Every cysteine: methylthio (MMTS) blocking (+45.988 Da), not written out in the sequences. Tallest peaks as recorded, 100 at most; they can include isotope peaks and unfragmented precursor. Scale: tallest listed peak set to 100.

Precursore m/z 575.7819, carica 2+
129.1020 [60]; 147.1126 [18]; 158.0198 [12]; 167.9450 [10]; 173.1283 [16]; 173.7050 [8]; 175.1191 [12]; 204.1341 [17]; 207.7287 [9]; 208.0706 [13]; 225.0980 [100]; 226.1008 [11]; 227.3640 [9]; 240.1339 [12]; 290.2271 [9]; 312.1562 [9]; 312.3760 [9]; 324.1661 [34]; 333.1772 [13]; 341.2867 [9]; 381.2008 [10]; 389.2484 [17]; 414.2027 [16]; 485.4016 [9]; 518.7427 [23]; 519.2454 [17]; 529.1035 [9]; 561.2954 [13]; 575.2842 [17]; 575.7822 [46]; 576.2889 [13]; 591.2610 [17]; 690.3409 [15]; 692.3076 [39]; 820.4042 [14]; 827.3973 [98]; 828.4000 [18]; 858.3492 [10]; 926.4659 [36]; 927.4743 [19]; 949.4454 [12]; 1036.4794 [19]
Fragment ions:
y1 175.1191
b2 225.0980
b2 13C 226.1008
b3 324.1661
y3 389.2484
y7++ 414.2027
y5 561.2954
prec++ 575.7822
prec++ 13C 576.2889
y6 690.3409
y7 827.3973
y7 13C 828.4000
y8 926.4659
y8 13C 927.4743
Assignment: SHVHEGDTIR, probability 99%
Modifications: none
Molecular formula: C47H75N17O17
Intensity explained: 51%
Bond coverage: 6 of 9
From protein: Low-temperature-induced 65 kDa protein (AXG93_1921s1000, A0A176WLX3)
Location: 55-64
Taxon: Marchantia polymorpha

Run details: Sample from Marchantia polymorpha. Proteolysis: trypsin. Setup: Orbitrap Exploris 480, HCD.